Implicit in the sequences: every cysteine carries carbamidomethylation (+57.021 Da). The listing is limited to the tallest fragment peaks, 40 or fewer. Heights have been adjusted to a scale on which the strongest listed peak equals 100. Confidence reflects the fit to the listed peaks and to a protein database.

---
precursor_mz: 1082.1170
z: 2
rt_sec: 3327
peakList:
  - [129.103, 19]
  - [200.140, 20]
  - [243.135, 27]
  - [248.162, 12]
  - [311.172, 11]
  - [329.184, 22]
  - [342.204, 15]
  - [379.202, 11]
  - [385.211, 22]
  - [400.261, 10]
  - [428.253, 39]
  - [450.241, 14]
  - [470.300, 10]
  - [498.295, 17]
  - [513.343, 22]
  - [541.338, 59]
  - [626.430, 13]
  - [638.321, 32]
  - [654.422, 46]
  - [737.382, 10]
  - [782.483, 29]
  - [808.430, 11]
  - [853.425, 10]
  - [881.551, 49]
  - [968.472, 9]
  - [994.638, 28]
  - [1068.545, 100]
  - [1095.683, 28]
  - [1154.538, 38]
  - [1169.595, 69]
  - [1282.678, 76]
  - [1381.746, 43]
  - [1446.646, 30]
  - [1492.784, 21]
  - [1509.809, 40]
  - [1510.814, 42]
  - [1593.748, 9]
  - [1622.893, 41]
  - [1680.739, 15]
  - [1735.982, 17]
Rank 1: AKEVIIQVLTPYAVSTAMTK
Probability: 99%
Mods: none
Calculated monoisotopic mass: 2162.2021 Da
Mass error: +8.0 ppm
Explained intensity: 83%
Backbone bonds with an ion: 14 of 19
Organism: Homo sapiens
Precursor neutral mass: 2162.219 Da
Order taken from the database: A1-K2, P11-Y12, A13-V14, S15-T16, T19-K20
What each peak is: y1-H2O+ = 129.103, b2+ = 200.140, y2+ = 248.162, b3-H2O+ = 311.172, b3+ = 329.184, internal-EVI = 342.204, y3+ = 379.202, b4+ = 428.253, y4+ = 450.241, internal-KEVI = 470.300, a5+ = 513.343, b5+ = 541.338, a6+ = 626.430, y6+ = 638.321, b6+ = 654.422, b7+ = 782.483, y8+ = 808.430, b8+ = 881.551, b9+ = 994.638, y10+ = 1068.545, b10+ = 1095.683, y11+ = 1169.595, y12+ = 1282.678, y13+ = 1381.746, y14-NH3+ = 1492.784, y14+ = 1509.809, y14+ M+1 = 1510.814, y15+ = 1622.893, y16+ = 1735.982

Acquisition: Sample source (organism): Homo sapiens. Cleaved with trypsin. Method used for fragmentation: HCD.